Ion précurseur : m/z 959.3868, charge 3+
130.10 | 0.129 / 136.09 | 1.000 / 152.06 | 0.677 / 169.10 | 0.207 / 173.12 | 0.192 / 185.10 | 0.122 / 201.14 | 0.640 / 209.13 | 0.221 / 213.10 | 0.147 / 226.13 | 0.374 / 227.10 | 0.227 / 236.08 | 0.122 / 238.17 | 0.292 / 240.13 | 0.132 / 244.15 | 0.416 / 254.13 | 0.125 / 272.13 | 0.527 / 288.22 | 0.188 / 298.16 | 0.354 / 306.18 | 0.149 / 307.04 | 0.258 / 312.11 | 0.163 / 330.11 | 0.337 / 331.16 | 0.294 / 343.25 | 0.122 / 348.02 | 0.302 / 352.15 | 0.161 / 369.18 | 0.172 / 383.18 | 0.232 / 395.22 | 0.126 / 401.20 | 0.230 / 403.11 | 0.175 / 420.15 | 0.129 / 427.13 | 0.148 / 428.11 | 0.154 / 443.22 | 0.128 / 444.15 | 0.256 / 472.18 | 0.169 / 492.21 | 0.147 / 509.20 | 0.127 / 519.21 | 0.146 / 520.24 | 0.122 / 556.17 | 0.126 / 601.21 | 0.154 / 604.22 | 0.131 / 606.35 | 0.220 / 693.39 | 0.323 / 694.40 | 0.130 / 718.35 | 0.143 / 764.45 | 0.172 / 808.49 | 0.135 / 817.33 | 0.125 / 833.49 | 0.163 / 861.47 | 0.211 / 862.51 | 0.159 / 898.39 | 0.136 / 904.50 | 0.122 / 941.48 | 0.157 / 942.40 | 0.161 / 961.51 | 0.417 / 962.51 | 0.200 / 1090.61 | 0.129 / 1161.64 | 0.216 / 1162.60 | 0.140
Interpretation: EAAEAEPAEPSS[+79.9663]PAAEAEGAS[+79.9663]ASSTSSPK (confidence 0.65) or EAAEAEPAEPS[+79.9663]SPAAEAEGAS[+79.9663]ASSTSSPK (confidence 0.25) or EAAEAEPAEPSS[+79.9663]PAAEAEGASAS[+79.9663]STSSPK (confidence 0.05)
Organism: Mus musculus
Observed mass: 2875.139 Da
Identified fragments under the best match:
130.10 | 0.129 = y1-17 / 136.09 | 1.000 = ? / 152.06 | 0.677 = ? / 169.10 | 0.207 = ? / 173.12 | 0.192 = a2 / 185.10 | 0.122 = ? / 201.14 | 0.640 = b2 / 209.13 | 0.221 = ? / 213.10 | 0.147 = ? / 226.13 | 0.374 = y2-18 / 227.10 | 0.227 = ? / 236.08 | 0.122 = ? / 238.17 | 0.292 = ? / 240.13 | 0.132 = ? / 244.15 | 0.416 = y2 / 254.13 | 0.125 = b3-18 / 272.13 | 0.527 = b3 / 288.22 | 0.188 = ? / 298.16 | 0.354 = ? / 306.18 | 0.149 = ? / 307.04 | 0.258 = ? / 312.11 | 0.163 = ? / 330.11 | 0.337 = ? / 331.16 | 0.294 = ? / 343.25 | 0.122 = ? / 348.02 | 0.302 = ? / 352.15 | 0.161 = ? / 369.18 | 0.172 = ? / 383.18 | 0.232 = b4-18 / 395.22 | 0.126 = ? / 401.20 | 0.230 = b4 / 403.11 | 0.175 = ? / 420.15 | 0.129 = ? / 427.13 | 0.148 = ? / 428.11 | 0.154 = ? / 443.22 | 0.128 = ? / 444.15 | 0.256 = ? / 472.18 | 0.169 = b5 / 492.21 | 0.147 = ? / 509.20 | 0.127 = ? / 519.21 | 0.146 = y5 / 520.24 | 0.122 = ? / 556.17 | 0.126 = ? / 601.21 | 0.154 = b6 / 604.22 | 0.131 = ? / 606.35 | 0.220 = y6 / 693.39 | 0.323 = y7 / 694.40 | 0.130 = y7+i / 718.35 | 0.143 = ? / 764.45 | 0.172 = y8 / 808.49 | 0.135 = ? / 817.33 | 0.125 = ? / 833.49 | 0.163 = y9-98 / 861.47 | 0.211 = ? / 862.51 | 0.159 = ? / 898.39 | 0.136 = b9 / 904.50 | 0.122 = y10-98 / 941.48 | 0.157 = y19(2+) / 942.40 | 0.161 = ? / 961.51 | 0.417 = y11-98 / 962.51 | 0.200 = y11-98+i / 1090.61 | 0.129 = ? / 1161.64 | 0.216 = y13-98 / 1162.60 | 0.140 = y13-98+i

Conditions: Taxonomy: Mus musculus. Instrument used: Orbitrap Fusion Lumos. Fragment tolerance: 0.5 m/z.